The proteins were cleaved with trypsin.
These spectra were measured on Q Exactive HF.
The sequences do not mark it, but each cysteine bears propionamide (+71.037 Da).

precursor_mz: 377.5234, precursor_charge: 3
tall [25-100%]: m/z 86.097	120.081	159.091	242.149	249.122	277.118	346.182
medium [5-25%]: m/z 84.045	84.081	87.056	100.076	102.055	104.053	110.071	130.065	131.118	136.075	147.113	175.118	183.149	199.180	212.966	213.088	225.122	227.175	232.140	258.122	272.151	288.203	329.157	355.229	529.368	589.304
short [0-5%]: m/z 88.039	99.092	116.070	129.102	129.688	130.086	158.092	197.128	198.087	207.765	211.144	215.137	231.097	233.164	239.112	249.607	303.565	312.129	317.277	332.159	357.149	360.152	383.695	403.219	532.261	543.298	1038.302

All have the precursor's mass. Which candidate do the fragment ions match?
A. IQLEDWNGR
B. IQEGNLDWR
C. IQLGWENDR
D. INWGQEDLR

Candidate A. Matched b and y ions stand at 6 for A, 3 for B, 4 for C and 2 for D.

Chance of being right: 99%
Assignments: {"84.045": "imm E-H2O", "86.097": "imm L/I", "87.056": "imm N", "88.039": "imm D", "102.055": "imm E", "158.092": "y1-NH3", "159.091": "imm W", "175.118": "y1", "225.122": "b2-NH3", "232.140": "y2", "242.149": "b2", "258.122": "y4-NH3++", "329.157": "y3-NH3", "346.182": "y3", "355.229": "b3", "532.261": "y4"}